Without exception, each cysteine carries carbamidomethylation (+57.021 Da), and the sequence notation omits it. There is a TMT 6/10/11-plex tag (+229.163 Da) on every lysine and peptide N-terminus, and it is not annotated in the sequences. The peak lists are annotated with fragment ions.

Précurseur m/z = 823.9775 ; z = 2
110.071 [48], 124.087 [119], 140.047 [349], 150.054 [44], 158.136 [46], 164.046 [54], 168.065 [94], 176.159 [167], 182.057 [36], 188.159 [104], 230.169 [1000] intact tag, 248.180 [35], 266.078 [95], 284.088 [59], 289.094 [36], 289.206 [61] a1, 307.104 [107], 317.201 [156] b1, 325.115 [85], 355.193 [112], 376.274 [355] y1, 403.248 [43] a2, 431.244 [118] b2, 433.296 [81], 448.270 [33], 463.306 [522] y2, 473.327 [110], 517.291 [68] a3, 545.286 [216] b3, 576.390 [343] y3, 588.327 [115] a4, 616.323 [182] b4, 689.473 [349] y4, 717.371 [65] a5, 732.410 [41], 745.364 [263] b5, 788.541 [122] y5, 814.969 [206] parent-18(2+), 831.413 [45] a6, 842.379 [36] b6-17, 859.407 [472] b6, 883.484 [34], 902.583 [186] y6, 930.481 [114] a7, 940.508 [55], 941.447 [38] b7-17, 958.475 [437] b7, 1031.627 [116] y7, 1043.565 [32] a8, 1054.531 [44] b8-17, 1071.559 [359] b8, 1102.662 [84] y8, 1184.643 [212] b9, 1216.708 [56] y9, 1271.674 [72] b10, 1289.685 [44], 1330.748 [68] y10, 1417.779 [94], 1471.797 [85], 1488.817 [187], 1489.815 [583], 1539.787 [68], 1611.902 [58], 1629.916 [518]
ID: SNNAENVLLSK [99%]
Precursor error: -0.0 ppm | Intensity explained: 65% | Bond coverage: 10 of 10 | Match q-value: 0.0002 | From protein: YTH domain-containing protein (NEMVEDRAFT_v1g17350, A7S9W8) | Position in protein: 7-17 | Organism: Nematostella vectensis | Order not shown by the fragments: none

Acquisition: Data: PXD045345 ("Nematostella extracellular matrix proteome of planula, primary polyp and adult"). Sampled organism(s): Nematostella vectensis. Recorded for this sample: material: decellularized mesoglea (extracellular matrix). The proteins had been digested by trypsin. The experiment used Q Exactive as its mass spectrometer.